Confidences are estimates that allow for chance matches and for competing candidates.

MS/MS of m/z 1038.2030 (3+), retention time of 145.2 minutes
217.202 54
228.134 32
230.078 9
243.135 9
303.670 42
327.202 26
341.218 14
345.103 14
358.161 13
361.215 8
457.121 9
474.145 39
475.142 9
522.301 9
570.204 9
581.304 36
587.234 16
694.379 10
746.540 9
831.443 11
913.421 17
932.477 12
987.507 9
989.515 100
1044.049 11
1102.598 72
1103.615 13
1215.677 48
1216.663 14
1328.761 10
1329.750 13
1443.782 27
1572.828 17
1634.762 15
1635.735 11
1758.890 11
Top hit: DNDELINVLLTN[Deamidated]GQEDIIIGTHLGYSVR - 0.45; or DNDELINVLLTNGQEDIIIGTHLGYSVR at M+1 - 0.40; or DNDELINVLLTNGQ[Deamidated]EDIIIGTHLGYSVR - 0.15
From protein: DNA gyrase subunit A (gyrA, A0A0D6A8N6); Protein positions: 648-675; Observed mass: 3111.587 Da
Peak identities, assuming the first: 989.52 = y9 | 1102.60 = y10 | 1215.68 = y11 | 474.15 = b4 | 581.30 = y5 | 228.13 = int(IN) | 1443.78 = y13 | 327.20 = int(INV) | 1572.83 = y14 | 913.42 = b8 | 587.23 = b5 | 345.10 = b3 | 341.22 = int(LIN) | 358.16 = int(DEL) | 932.48 = y8 | 831.44 = y7 | 1044.05 = y19^2 | 694.38 = y6 | 1328.76 = y12 | 230.08 = b2 | 987.51 = y18^2 | 243.14 = int(EL) | 457.12 = b4-NH3 | 570.20 = b5-NH3 | 361.22 = y3

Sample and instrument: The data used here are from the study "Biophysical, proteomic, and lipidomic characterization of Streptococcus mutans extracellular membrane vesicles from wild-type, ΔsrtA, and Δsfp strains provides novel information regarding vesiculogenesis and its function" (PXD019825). Source species: Streptococcus mutans serotype C. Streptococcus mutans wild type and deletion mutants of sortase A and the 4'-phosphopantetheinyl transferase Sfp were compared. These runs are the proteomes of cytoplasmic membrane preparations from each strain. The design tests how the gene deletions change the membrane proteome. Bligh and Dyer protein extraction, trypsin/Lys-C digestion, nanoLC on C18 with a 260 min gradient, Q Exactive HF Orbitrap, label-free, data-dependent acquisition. Recorded for this sample: material: cytoplasmic membrane; medium: Terleckyj defined medium; genotype: wild type. Enzyme used for proteolysis: trypsin. Spectra from Q Exactive HF.